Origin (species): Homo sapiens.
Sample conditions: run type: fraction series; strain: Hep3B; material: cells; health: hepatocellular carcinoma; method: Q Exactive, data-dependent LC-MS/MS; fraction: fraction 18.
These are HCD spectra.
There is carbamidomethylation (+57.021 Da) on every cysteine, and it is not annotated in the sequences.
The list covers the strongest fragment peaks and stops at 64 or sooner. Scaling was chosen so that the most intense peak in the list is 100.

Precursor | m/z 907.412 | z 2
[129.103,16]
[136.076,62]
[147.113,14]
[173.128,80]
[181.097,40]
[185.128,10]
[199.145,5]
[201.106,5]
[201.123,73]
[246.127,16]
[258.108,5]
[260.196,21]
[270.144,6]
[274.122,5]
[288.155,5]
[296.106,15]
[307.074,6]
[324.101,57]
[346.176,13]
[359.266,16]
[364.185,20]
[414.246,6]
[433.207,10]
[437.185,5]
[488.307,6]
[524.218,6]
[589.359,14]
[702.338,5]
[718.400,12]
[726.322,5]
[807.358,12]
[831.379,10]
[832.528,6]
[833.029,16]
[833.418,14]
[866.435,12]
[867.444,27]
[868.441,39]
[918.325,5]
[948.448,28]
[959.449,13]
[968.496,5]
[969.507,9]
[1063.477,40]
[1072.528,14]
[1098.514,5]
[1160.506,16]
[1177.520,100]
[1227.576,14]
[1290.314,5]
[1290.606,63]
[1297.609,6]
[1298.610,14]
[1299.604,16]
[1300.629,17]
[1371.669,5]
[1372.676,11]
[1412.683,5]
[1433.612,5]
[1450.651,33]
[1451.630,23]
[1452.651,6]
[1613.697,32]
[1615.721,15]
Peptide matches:
1. TVYCLNDDDETEVLK (confidence 99%)
Monoisotopic mass: 1812.8088 Da
From protein: X-ray repair cross-complementing protein 5 (XRCC5, P13010)
Residues: 293-307
Protein's organism: Homo sapiens
Measured neutral mass: 1812.809 Da
Assigned peaks: 1177.520 y10, 173.128 a2, 201.123 b2, 1290.606 y11, 136.076 immonium Y, 324.101 internal-YC, 1063.477 y9, 1450.651 y12, 1613.697 y13, 948.448 y8, 260.196 y2, 364.185 b3, 359.266 y3, 1160.506 y10-NH3, 246.127 internal-CL-CO, 129.103 y1-H2O, 296.106 internal-YC-CO, 589.359 y5, 147.113 y1, 833.418 y7, 346.176 b3-H2O, 718.400 y6, 807.358 y13++, 524.218 b4, 488.307 y4, 274.122 internal-CL, 437.185 internal-YCL, 1433.612 y12-NH3